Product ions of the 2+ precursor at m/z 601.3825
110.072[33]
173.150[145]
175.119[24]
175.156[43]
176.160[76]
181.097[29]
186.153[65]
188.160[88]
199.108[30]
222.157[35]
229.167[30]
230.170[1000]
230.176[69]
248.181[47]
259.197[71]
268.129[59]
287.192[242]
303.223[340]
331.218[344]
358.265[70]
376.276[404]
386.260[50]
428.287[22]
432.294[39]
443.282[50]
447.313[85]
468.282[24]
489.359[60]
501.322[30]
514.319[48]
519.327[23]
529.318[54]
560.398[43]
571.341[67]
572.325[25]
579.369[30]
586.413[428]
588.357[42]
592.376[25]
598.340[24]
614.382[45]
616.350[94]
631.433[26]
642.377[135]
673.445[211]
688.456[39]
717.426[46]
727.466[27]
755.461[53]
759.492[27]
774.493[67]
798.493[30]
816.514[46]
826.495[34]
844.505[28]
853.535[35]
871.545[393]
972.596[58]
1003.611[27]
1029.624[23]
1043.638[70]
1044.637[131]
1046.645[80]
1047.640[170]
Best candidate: [TMT6plex]-TPTSPLK[TMT6plex]
Probability: 50%
Could also be: [TMT6plex]-TPTSPIK[TMT6plex] (prob. 50%)
I/L variants: identical fragment masses.
Peak annotations, assuming the first:
mz,ion
376.276,y1
489.359,y2
586.413,y3
673.445,y4
774.493,y5
871.545,y6
331.218,b1
529.318,b3
616.350,b4
826.495,b6
358.265,y1-H2O
853.535,y6-H2O
598.340,b4-H2O
303.223,a1
501.322,a3
588.357,a4
798.493,a6
592.376,prec-H2O 2+
181.097,internal PT-H2O
199.108,internal PT
230.170,tag ion
Probably mixed in: [TMT6plex]-GVGAGAIAK[TMT6plex] (2+), giving b2 386.260, b3 443.282, y2 447.313, b4 514.319, y3 560.398, b5 571.341, y4 631.433, b6 642.377, y5 688.456, b7 755.461, y6 759.492, y7 816.514

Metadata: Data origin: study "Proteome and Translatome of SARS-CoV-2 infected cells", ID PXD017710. The sample comes from Homo sapiens. Digestion was done with trypsin. Tandem mass spectra were obtained on Q Exactive HF by means of HCD fragmentation.